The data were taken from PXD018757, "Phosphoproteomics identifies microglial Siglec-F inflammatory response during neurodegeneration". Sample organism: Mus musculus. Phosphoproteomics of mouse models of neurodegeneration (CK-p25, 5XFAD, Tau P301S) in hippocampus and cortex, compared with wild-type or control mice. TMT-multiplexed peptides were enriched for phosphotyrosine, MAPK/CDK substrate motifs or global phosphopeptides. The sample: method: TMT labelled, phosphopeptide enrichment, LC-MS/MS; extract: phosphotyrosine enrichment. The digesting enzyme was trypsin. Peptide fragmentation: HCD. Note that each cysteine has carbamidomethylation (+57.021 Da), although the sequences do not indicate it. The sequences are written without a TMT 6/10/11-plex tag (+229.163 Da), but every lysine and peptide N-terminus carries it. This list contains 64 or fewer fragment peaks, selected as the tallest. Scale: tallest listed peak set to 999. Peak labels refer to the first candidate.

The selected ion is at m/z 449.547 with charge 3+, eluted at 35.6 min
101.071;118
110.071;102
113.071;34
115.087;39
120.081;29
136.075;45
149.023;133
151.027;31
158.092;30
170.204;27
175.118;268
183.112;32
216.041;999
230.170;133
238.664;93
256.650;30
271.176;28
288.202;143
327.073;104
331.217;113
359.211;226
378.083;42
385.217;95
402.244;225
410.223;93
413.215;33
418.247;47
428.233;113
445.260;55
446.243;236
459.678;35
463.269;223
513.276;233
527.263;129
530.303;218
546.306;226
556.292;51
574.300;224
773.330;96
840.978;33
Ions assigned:
175.118: y1+
288.202: y2+
402.244: y3+
530.303: y4+
773.330: y5+
359.211: b1+
446.243: b2+
574.300: b3+
158.092: y1-NH3+
271.176: y2-NH3+
385.217: y3-NH3+
513.276: y4-NH3+
428.233: b2-H2O+
556.292: b3-H2O+
331.217: a1+
418.247: a2+
546.306: a3+
101.071: imm. Q
136.075: imm. Y
216.041: imm. Y(ph)
230.170: tag ion
Plausible peptides:
1. ESQY[Phospho]QNLR (99%)
Modifications: phosphorylation on Y4
Chemical formula: C51[13C]4H89N15[15N]O21P
Theoretical neutral mass: 1345.6230 Da
Intensity explained: 75%
Bond coverage: 7 of 7
From protein: IQ motif and SEC7 domain-containing protein 2 (Iqsec2, Q5DU25)